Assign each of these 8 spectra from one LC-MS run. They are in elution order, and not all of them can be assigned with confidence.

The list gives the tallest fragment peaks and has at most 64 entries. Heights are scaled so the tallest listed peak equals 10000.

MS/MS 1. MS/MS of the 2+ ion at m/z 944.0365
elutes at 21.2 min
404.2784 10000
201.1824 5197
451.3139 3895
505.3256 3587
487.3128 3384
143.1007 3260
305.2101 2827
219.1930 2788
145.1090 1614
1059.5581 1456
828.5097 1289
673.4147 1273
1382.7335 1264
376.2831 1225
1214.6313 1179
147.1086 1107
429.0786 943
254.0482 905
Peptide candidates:
1. [iTRAQ8plex]-VTPAPSSDYTLK[iTRAQ8plex]	probable, 90%
Modified residues: an iTRAQ 8-plex tag on the N-terminus and an iTRAQ 8-plex tag on K12; Theoretical neutral mass: 1886.0611 Da; Precursor error: -1.4 ppm; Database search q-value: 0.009; Residues whose order the peaks leave open: P3-A4, P5-D8, Y9-L11
Peak assignments: [(305.2101, "intact tag"), (376.2831, "a1"), (404.2784, "b1"), (451.3139, "y1"), (487.3128, "b2-H2O"), (505.3256, "b2"), (673.4147, "b4"), (828.5097, "y4"), (1059.5581, "b8"), (1382.7335, "y10")]

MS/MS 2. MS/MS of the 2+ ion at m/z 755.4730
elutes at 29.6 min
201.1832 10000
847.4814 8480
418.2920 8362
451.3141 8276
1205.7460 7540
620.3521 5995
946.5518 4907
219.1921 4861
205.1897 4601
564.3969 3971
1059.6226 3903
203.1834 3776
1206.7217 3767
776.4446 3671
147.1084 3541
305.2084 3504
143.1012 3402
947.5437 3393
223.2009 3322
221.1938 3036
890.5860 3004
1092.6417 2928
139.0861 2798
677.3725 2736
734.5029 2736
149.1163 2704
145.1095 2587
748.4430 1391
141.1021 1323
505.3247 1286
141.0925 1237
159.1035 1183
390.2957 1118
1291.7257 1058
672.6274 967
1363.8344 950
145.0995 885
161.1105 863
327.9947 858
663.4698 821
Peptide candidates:
1. [iTRAQ8plex]-LSDGVAVIK[iTRAQ8plex]	possible, 60%
2. [iTRAQ8plex]-LSDGVAVLK[iTRAQ8plex]	unlikely, 35%
I/L variants: identical fragment masses.
Peak assignments (first sequence): [(305.2084, "intact tag"), (390.2957, "a1"), (418.2920, "b1"), (451.3141, "y1"), (505.3247, "b2"), (564.3969, "y2"), (620.3521, "b3"), (663.4698, "y3"), (677.3725, "b4"), (734.5029, "y4"), (748.4430, "a5"), (776.4446, "b5"), (847.4814, "b6"), (890.5860, "y6"), (946.5518, "b7"), (1059.6226, "b8"), (1092.6417, "y8")]

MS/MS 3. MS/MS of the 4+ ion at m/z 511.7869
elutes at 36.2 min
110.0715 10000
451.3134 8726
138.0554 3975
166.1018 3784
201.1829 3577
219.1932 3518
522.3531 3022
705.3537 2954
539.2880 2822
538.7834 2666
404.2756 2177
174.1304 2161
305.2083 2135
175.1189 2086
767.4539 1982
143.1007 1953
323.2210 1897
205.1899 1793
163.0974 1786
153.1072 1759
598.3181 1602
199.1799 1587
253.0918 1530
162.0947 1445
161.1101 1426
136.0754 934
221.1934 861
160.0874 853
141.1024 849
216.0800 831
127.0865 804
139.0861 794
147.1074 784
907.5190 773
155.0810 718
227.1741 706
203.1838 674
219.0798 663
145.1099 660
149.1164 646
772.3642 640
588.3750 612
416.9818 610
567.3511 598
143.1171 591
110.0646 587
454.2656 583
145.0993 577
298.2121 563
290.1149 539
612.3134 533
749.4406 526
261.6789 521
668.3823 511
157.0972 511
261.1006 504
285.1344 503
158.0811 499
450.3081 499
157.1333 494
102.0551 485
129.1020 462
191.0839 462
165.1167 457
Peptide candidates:
1. [iTRAQ8plex]-VYTVHDGFEGLAK[iTRAQ8plex]	confident, 99%
Modified residues: an iTRAQ 8-plex tag on the N-terminus and an iTRAQ 8-plex tag on K13; Theoretical neutral mass: 2043.1250 Da; Precursor error: -3.2 ppm; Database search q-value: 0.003; Residues whose order the peaks leave open: H5-G7, E9-G10
Peak assignments: [(102.0551, "imm. E"), (110.0715, "imm. H"), (136.0754, "imm. Y"), (261.6789, "y2++"), (305.2083, "intact tag"), (404.2756, "b1"), (451.3134, "y1"), (522.3531, "y2"), (538.7834, "b7++"), (539.2880, "b7++ 13C"), (567.3511, "b2"), (612.3134, "b8++"), (668.3823, "b3"), (705.3537, "b10++"), (749.4406, "b4-H2O"), (767.4539, "b4")]

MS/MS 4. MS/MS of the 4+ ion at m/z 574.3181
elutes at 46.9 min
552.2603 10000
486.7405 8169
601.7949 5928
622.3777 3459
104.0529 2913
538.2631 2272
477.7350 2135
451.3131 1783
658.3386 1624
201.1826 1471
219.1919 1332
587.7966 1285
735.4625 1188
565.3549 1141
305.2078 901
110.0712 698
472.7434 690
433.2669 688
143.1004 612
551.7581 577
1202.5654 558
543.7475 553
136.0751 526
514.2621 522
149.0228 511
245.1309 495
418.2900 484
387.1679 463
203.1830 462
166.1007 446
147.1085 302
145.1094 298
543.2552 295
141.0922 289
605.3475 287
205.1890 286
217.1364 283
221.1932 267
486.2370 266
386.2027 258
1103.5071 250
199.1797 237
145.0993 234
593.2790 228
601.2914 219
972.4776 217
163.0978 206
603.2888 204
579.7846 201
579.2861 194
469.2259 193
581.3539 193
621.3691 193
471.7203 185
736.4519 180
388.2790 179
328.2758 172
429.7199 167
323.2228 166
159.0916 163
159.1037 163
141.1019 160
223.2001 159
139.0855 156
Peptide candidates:
1. [iTRAQ8plex]-QHSNSNMVIMLIGNK[iTRAQ8plex]	confident, 99%
Modified residues: an iTRAQ 8-plex tag on the N-terminus and an iTRAQ 8-plex tag on K15; Theoretical neutral mass: 2293.2496 Da; Precursor error: -2.8 ppm; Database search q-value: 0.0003; Residues whose order the peaks leave open: H2-N4, M10-L11
Peak assignments: [(104.0529, "imm. M"), (110.0712, "imm. H"), (217.1364, "int. IM-CO"), (245.1309, "int. IM"), (305.2078, "intact tag"), (386.2027, "b4++"), (429.7199, "b5++"), (433.2669, "b1"), (451.3131, "y1"), (477.7350, "b6-H2O++"), (486.7405, "b6++"), (543.2552, "b7-H2O++"), (543.7475, "b7-NH3++"), (552.2603, "b7++"), (565.3549, "y2"), (593.2790, "b8-NH3++"), (601.7949, "b8++"), (605.3475, "y3-NH3"), (622.3777, "y3"), (658.3386, "b9++"), (735.4625, "y4"), (972.4776, "b6"), (1103.5071, "b7"), (1202.5654, "b8")]

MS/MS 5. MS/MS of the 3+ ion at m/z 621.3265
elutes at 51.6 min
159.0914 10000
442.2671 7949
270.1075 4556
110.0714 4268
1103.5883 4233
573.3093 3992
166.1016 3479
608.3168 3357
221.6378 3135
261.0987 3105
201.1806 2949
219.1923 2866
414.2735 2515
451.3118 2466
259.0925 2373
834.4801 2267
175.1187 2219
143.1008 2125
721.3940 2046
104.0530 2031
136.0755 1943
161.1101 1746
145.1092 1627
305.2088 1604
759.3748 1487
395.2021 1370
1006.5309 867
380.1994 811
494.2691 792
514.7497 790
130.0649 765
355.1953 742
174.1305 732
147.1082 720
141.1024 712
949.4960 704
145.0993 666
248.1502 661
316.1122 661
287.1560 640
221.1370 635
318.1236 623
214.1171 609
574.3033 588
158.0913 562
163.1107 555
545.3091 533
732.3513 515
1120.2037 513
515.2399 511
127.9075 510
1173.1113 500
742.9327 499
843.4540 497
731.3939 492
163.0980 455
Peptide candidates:
1. [iTRAQ8plex]-HMWPGDLINVYGR	confident, 99%
Modified residues: an iTRAQ 8-plex tag on the N-terminus; Theoretical neutral mass: 1860.9612 Da; Precursor error: -1.9 ppm; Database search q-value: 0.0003; Residues whose order the peaks leave open: Y11-G12
Peak assignments: [(104.0530, "imm. M"), (110.0714, "imm. H"), (136.0755, "imm. Y"), (158.0913, "y1-NH3"), (159.0914, "imm. W"), (175.1187, "y1"), (214.1171, "int. NV"), (221.6378, "b1++"), (270.1075, "int. PGD"), (287.1560, "b2++"), (305.2088, "intact tag"), (318.1236, "int. MW"), (380.1994, "b3++"), (395.2021, "y3"), (414.2735, "a1"), (442.2671, "b1"), (494.2691, "y4"), (514.7497, "b6++"), (545.3091, "a2"), (573.3093, "b2"), (608.3168, "y5"), (721.3940, "y6"), (731.3939, "a3"), (834.4801, "y7"), (949.4960, "y8"), (1006.5309, "y9"), (1103.5883, "y10")]

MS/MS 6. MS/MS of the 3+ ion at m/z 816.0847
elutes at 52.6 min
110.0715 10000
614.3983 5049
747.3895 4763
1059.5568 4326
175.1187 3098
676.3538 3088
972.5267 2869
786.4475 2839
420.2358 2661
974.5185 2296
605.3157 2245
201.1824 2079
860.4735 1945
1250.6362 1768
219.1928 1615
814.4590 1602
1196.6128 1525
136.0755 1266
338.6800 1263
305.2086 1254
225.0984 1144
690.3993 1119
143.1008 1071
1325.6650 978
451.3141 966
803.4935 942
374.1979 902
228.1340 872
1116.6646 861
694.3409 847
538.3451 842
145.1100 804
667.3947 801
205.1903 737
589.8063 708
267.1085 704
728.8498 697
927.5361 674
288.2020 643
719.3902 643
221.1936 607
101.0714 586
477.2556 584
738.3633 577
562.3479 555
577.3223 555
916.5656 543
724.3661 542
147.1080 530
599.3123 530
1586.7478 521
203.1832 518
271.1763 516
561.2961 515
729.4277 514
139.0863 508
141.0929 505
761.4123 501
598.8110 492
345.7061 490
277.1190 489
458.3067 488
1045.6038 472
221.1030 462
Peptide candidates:
1. [iTRAQ8plex]-DGQAAINFEHSWGDGVAVLR	confident, 99%
Modified residues: an iTRAQ 8-plex tag on the N-terminus; Theoretical neutral mass: 2445.2344 Da; Precursor error: -0.9 ppm; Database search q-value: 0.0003; Residues whose order the peaks leave open: G15-V16, A17-V18
Peak assignments: [(101.0714, "imm. Q"), (110.0715, "imm. H"), (175.1187, "y1"), (225.0984, "int. HS"), (228.1340, "int. IN"), (267.1085, "int. EH"), (271.1763, "y2-NH3"), (277.1190, "int. FE"), (288.2020, "y2"), (420.2358, "b1"), (458.3067, "y4"), (477.2556, "b2"), (577.3223, "a3"), (589.8063, "y11-H2O++"), (598.8110, "y11++"), (599.3123, "y11++ 13C"), (605.3157, "b3"), (614.3983, "y6"), (676.3538, "b4"), (694.3409, "b10++"), (728.8498, "b11-H2O++"), (729.4277, "y7"), (747.3895, "b5"), (786.4475, "y8"), (860.4735, "b6"), (972.5267, "y9"), (974.5185, "b7"), (1059.5568, "y10"), (1196.6128, "y11"), (1250.6362, "b9"), (1325.6650, "y12"), (1586.7478, "y14")]

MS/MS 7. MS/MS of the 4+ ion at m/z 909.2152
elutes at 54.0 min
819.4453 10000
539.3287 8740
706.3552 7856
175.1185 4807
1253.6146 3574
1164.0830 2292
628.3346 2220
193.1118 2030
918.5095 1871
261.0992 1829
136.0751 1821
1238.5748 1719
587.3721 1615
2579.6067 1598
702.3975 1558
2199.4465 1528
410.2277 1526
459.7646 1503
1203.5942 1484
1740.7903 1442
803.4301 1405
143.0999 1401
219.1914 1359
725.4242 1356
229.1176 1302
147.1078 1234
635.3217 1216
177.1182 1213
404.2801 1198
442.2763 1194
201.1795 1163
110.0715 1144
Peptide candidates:
1. [iTRAQ8plex]-SGDAAIVEM[Oxidation]IPGK[iTRAQ8plex]PMC[Carbamidomethyl]VESFSTYPPLGR	probable, 90%
Modified residues: an iTRAQ 8-plex tag on the N-terminus, oxidation on M9, an iTRAQ 8-plex tag on K13 and carbamidomethylation on C16; Theoretical neutral mass: 3632.8502 Da; Precursor error: -5.1 ppm; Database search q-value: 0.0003; Residues whose order the peaks leave open: S1-A4, E8-I10, P11-K13, P14-V17, E18-S21, P25-G27
Peak assignments: [(136.0751, "imm. Y"), (175.1185, "y1"), (229.1176, "int. VE"), (442.2763, "y4"), (539.3287, "y5"), (587.3721, "int. PGK[iTRAQ8plex]"), (635.3217, "b4"), (702.3975, "y6"), (706.3552, "b5"), (803.4301, "y7"), (819.4453, "b6"), (918.5095, "b7"), (1164.0830, "y18++"), (1253.6146, "y11"), (1740.7903, "y15")]

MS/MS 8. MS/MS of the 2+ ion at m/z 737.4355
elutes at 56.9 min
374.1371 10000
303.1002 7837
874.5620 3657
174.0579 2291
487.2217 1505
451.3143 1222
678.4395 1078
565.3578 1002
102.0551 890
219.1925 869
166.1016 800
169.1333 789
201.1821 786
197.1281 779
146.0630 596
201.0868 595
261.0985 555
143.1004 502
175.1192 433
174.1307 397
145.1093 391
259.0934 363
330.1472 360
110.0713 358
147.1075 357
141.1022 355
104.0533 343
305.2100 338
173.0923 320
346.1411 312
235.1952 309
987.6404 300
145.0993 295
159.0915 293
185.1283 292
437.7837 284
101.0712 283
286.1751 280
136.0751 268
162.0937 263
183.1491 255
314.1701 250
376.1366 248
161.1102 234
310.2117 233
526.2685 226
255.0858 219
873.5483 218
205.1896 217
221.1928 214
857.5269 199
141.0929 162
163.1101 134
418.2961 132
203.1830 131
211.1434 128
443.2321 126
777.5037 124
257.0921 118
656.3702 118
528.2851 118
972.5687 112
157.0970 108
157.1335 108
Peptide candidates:
1. [Acetyl]-MEALIPVINK[iTRAQ8plex]	confident, 99%
Modified residues: acetylation on the N-terminus and an iTRAQ 8-plex tag on K10; Theoretical neutral mass: 1472.8579 Da; Precursor error: -1.0 ppm; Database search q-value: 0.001; Residues whose order the peaks leave open: none
Peak assignments: [(102.0551, "imm. E"), (104.0533, "imm. M"), (146.0630, "a1"), (157.1335, "int. AL-CO"), (169.1333, "int. PV-CO"), (173.0923, "int. EA-CO"), (174.0579, "b1"), (183.1491, "int. IP-CO"), (185.1283, "int. AL"), (197.1281, "int. PV"), (201.0868, "int. EA"), (211.1434, "int. IP"), (303.1002, "b2"), (305.2100, "intact tag"), (310.2117, "int. IPV"), (314.1701, "int. EAL"), (346.1411, "a3"), (374.1371, "b3"), (437.7837, "y5++"), (451.3143, "y1"), (487.2217, "b4"), (565.3578, "y2"), (678.4395, "y3"), (777.5037, "y4"), (857.5269, "y5-NH3"), (874.5620, "y5"), (987.6404, "y6")]

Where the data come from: Cleaved with trypsin. Analysis was carried out on Q Exactive.